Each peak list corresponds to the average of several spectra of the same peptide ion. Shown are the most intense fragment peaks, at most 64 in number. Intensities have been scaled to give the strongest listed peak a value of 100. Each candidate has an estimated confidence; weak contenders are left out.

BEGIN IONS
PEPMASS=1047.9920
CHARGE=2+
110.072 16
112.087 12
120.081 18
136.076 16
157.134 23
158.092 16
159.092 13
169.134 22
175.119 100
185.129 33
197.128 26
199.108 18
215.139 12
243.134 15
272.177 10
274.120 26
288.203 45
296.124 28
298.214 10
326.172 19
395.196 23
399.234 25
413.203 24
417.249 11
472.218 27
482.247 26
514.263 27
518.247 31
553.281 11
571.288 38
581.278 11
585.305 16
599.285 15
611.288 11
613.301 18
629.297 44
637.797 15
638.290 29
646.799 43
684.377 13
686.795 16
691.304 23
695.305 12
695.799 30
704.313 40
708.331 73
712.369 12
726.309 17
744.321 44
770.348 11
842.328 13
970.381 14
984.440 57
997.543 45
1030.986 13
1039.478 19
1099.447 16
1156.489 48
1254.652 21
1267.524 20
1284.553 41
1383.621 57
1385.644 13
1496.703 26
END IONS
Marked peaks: 112.087 imm(R-NH3); 120.081 imm(F); 136.076 imm(Y); 158.092 y(1)-NH3; 159.092 imm(W); 169.134 a(2); 175.119 y(1); 197.128 b(2); 274.120 int(SW); 326.172 b(3); 399.234 int(WIV); 413.203 b(4); 571.288 a(5); 581.278 b(5)-H2O; 599.285 b(5); 613.301 int(PESWI); 684.377 a(6); 691.304 y(6)-NH3; 708.331 y(6); 712.369 b(6); 984.440 y(8); 1039.478 precursor-NH3²⁺; 1156.489 y(10); 1267.524 y(11)-NH3; 1284.553 y(11); 1383.621 y(12); 1496.703 y(13)
Interpretation: VPESWIVQGDFEPESGYR
Match probability: 70%
Could also be: VPQ[+0.9840]SWIVQGDFEPESGYR, probability 20%

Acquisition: In terms of species, the sample is from Escherichia coli. MS2 fragmentation method: HCD.